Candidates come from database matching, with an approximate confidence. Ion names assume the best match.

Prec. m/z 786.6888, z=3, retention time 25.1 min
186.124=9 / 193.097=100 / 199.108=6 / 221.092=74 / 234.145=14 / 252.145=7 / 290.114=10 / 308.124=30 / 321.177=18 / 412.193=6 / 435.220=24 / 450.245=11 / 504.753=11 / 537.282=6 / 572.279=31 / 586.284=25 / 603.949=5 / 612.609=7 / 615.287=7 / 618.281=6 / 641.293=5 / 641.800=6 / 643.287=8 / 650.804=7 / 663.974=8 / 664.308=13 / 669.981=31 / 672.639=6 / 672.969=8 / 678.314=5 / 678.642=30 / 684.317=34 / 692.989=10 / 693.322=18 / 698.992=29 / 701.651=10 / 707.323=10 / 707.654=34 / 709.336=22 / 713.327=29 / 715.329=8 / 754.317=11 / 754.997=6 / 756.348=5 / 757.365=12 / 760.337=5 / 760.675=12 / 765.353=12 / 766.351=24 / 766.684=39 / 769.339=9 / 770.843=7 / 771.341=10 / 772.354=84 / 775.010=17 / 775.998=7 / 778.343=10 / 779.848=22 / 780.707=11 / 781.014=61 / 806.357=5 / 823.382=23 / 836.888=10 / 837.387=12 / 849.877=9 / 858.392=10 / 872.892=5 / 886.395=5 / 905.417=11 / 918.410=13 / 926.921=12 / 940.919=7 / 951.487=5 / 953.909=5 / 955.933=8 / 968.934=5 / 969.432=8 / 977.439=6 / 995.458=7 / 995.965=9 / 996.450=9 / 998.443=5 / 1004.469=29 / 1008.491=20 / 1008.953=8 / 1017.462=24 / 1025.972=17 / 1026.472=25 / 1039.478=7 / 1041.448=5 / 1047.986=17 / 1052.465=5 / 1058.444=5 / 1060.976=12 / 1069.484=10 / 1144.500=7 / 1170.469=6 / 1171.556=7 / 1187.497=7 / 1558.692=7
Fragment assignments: 186.124 -> int(GK), 193.097 -> a2, 199.108 -> int(PT), 221.092 -> b2, 234.145 -> y2, 290.114 -> b3-H2O, 308.124 -> b3, 321.177 -> y3, 412.193 -> y7²⁺, 435.220 -> y4, 504.753 -> y9²⁺, 572.279 -> y5, 586.284 -> y10²⁺, 615.287 -> a6, 641.800 -> y11-H2O²⁺, 643.287 -> b6, 650.804 -> y11²⁺, 684.317 -> y17³⁺, 709.336 -> y6, 713.327 -> y18³⁺, 715.329 -> y12²⁺, 770.843 -> y13-H2O²⁺, 771.341 -> y13-NH3²⁺, 779.848 -> y13²⁺, 781.014 -> p-NH3³⁺, 806.357 -> y7-NH3, 823.382 -> y7, 849.877 -> y14-NH3²⁺, 858.392 -> y14²⁺, 918.410 -> y15-NH3²⁺, 926.921 -> y15²⁺, 953.909 -> b16-NH3²⁺, 968.934 -> y16-NH3²⁺, 969.432 -> y16-NH3²⁺ isotope, 977.439 -> y16²⁺, 1008.491 -> y9, 1017.462 -> y17-NH3²⁺, 1025.972 -> y17²⁺, 1026.472 -> y17²⁺ isotope, 1058.444 -> b9, 1060.976 -> y18-NH3²⁺, 1069.484 -> y18²⁺, 1170.469 -> b10-NH3, 1171.556 -> y10, 1187.497 -> b10, 1558.692 -> y13
Assignment: GYSPTHR[+0.9840]EEEYGKNHHNSSK
ID confidence: 0.90
Elemental formula: C99H144N32O36 | Monoisotopic mass: 2357.0421 Da | Error: +1.0 ppm | Explained intensity: 54% | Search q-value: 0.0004 | Precursor neutral mass: 2357.045 Da

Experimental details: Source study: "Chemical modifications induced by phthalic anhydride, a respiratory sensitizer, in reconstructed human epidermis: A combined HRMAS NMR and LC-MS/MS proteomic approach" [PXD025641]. The sample comes from Homo sapiens. Conditions of this sample: material: reconstructed human epidermis. The sample was digested using trypsin. Mass spectrometer used: Q Exactive HF.